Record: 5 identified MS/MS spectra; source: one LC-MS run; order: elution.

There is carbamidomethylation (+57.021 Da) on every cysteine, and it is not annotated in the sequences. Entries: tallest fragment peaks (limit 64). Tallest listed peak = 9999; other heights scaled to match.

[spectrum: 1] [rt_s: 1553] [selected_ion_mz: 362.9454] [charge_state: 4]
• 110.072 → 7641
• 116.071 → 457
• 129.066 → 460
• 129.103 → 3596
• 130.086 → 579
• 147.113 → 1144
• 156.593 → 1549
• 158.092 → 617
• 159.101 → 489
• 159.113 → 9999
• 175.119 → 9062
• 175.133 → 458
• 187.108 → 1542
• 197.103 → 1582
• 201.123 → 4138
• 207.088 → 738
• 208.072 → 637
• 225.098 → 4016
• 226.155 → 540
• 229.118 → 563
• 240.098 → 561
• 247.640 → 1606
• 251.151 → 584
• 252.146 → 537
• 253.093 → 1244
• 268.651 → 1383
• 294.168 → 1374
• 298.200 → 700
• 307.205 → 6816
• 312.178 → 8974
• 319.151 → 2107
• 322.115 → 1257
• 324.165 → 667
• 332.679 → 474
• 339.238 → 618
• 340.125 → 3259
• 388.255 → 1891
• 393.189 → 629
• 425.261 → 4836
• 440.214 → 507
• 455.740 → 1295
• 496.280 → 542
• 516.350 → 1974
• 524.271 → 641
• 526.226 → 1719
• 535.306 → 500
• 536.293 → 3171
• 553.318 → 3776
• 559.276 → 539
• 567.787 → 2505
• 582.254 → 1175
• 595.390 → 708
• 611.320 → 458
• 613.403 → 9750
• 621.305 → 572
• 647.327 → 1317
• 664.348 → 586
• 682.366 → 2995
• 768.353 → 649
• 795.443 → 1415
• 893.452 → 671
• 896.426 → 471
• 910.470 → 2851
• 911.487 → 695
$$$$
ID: KSVSHDLEQLHR, 99%
Intensity explained: 68%
Matched peaks: immonium H at 110.072, y2++ at 156.593, y1-NH3 at 158.092, int. SV-CO at 159.113, y1 at 175.119, int. SV at 187.108, int. SH-CO at 197.103, int. DL-CO at 201.123, int. SH-H2O at 207.088, int. SH at 225.098, int. DL at 229.118, int. LH at 251.151, int. HD at 253.093, y4-NH3++ at 268.651, y2-H2O at 294.168, y2 at 312.178, b6-NH3++ at 319.151, int. SHD-H2O at 322.115, int. VSH at 324.165, y5-H2O++ at 332.679, int. SHD at 340.125, y3 at 425.261, b8-NH3++ at 440.214, y7++ at 455.740, y8++ at 524.271, y4-H2O at 535.306, y4-NH3 at 536.293, y4 at 553.318, y9-NH3++ at 559.276, y9++ at 567.787, y5-H2O at 664.348, y5 at 682.366, y6 at 795.443, y7-NH3 at 893.452, y7 at 910.470

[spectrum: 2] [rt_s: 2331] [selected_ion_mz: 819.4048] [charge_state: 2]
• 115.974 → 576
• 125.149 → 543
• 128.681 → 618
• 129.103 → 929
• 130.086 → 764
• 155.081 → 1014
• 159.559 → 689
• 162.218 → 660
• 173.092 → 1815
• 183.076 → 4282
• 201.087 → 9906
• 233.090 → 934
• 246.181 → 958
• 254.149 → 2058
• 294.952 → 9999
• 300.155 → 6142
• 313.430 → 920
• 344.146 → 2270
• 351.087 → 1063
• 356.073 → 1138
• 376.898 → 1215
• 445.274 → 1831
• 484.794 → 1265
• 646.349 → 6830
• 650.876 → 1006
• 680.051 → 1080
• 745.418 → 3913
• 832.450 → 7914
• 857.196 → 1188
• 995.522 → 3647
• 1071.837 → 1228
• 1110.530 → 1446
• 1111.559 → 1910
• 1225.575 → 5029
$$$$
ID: Q[Deamidated]AVLDDYSVSNAQVK, 99%
Intensity explained: 66%
Matched peaks: y1-H2O at 129.103, y1-NH3 at 130.086, a2 at 173.092, b2-H2O at 183.076, b2 at 201.087, y2 at 246.181, b3 at 300.155, int. LDD at 344.146, y4 at 445.274, y6 at 646.349, y7 at 745.418, y8 at 832.450, y9 at 995.522, y10 at 1110.530, y11 at 1225.575

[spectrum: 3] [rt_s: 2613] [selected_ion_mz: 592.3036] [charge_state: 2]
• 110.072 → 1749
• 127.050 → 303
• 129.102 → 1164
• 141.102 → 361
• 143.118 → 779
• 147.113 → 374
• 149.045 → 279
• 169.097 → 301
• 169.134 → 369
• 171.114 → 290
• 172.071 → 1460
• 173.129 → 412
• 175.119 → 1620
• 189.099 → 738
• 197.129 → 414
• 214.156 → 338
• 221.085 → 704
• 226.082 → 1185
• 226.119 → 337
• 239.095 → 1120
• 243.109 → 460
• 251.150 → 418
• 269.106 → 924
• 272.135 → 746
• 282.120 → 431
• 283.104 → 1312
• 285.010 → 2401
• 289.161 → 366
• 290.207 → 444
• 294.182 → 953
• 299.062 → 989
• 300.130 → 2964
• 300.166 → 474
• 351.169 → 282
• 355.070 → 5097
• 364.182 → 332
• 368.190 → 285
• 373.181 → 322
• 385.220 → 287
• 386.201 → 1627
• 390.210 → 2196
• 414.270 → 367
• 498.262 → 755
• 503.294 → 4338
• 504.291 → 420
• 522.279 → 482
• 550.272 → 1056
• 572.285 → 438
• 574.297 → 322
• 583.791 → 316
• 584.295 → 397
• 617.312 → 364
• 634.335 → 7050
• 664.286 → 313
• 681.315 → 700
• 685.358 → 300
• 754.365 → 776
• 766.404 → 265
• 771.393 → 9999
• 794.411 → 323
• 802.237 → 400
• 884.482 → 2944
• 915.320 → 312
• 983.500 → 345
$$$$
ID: GNQLHMLTNR, 99%
Intensity explained: 65%
Matched peaks: immonium H at 110.072, b2 at 172.071, y1 at 175.119, int. NQ at 243.109, int. LH at 251.150, int. HM at 269.106, a3 at 272.135, b3-H2O at 282.120, b3-NH3 at 283.104, y2 at 289.161, b3 at 300.130, y3-NH3 at 373.181, y6++ at 386.201, y3 at 390.210, y8-NH3++ at 498.262, y4 at 503.294, a5 at 522.279, b5 at 550.272, precursor-NH3++ at 583.791, precursor-NH3++ isotope at 584.295, y5-NH3 at 617.312, y5 at 634.335, b6-NH3 at 664.286, b6 at 681.315, y6-NH3 at 754.365, y6 at 771.393, y7 at 884.482

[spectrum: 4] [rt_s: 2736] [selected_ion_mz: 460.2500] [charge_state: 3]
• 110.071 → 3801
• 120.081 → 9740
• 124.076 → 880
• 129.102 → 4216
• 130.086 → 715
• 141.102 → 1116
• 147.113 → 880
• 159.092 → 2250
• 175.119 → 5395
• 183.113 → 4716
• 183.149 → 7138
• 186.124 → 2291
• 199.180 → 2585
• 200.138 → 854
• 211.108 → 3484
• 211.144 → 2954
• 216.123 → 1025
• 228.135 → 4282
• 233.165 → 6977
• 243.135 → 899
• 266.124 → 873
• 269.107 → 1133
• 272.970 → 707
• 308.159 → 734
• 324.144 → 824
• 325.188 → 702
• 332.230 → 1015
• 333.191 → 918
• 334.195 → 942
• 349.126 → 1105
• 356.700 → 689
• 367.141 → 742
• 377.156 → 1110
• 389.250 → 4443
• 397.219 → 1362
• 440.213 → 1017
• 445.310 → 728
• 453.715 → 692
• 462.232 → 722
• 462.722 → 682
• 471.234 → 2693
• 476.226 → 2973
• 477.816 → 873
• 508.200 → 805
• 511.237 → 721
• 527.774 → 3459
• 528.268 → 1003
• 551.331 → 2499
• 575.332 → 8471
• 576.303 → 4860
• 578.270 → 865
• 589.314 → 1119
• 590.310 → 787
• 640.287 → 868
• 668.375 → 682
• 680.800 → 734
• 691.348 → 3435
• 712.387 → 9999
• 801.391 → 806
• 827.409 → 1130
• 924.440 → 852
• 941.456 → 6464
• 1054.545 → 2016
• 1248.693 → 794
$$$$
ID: INPLNDHWTLR, 90%
Intensity explained: 56%
Matched peaks: immonium H at 110.071, immonium W at 159.092, y1 at 175.119, int. PL-CO at 183.149, y3-H2O++ at 186.124, a2 at 200.138, b2-NH3 at 211.108, int. PL at 211.144, b2 at 228.135, b3-NH3 at 308.159, int. HW at 324.144, b3 at 325.188, y5++ at 356.700, y3 at 389.250, int. PLND at 440.213, y7-H2O++ at 462.232, y7-NH3++ at 462.722, y7++ at 471.234, y8++ at 527.774, y4 at 575.332, y9++ at 576.303, y5 at 712.387, y6 at 827.409, y7-NH3 at 924.440, y7 at 941.456, y8 at 1054.545

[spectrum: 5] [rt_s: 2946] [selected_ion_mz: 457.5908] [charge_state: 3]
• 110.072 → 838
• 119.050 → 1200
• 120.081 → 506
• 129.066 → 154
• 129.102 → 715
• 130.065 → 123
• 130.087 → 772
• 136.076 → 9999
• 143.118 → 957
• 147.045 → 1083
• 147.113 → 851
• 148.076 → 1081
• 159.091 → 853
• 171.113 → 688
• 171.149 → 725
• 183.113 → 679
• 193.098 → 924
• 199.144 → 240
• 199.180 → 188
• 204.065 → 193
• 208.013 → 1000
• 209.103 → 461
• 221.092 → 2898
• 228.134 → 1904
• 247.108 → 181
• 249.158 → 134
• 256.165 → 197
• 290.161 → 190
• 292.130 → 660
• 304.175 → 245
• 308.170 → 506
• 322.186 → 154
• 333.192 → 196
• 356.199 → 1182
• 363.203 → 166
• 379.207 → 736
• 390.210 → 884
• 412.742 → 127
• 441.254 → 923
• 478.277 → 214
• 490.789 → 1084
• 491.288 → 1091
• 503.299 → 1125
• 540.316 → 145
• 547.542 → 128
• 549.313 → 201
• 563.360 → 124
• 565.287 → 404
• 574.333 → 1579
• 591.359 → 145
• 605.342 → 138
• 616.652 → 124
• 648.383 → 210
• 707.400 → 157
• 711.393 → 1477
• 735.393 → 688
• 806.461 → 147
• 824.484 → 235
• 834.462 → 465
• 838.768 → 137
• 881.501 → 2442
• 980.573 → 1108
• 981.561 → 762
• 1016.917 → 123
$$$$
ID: YGAVVGLHALGWK, 99%
Intensity explained: 79%
Matched peaks: immonium H at 110.072, int. GA at 129.066, y1-H2O at 129.102, y1-NH3 at 130.087, immonium Y at 136.076, int. AV-CO at 143.118, y1 at 147.113, immonium W at 159.091, int. AV at 171.113, int. VV-CO at 171.149, a2 at 193.098, int. VV at 199.144, int. HA at 209.103, b2 at 221.092, int. GAV at 228.134, int. VVG at 256.165, b3 at 292.130, int. GLH at 308.170, int. LHA at 322.186, y2 at 333.192, y6++ at 356.199, int. GLHA at 379.207, y3 at 390.210, y7++ at 412.742, y8++ at 441.254, y9++ at 490.789, b10++ at 491.288, y4 at 503.299, y10++ at 540.316, y5 at 574.333, y6 at 711.393, y7 at 824.484, y8 at 881.501, y9 at 980.573, b10 at 981.561

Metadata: Material from Homo sapiens was analysed. Fragmented by HCD.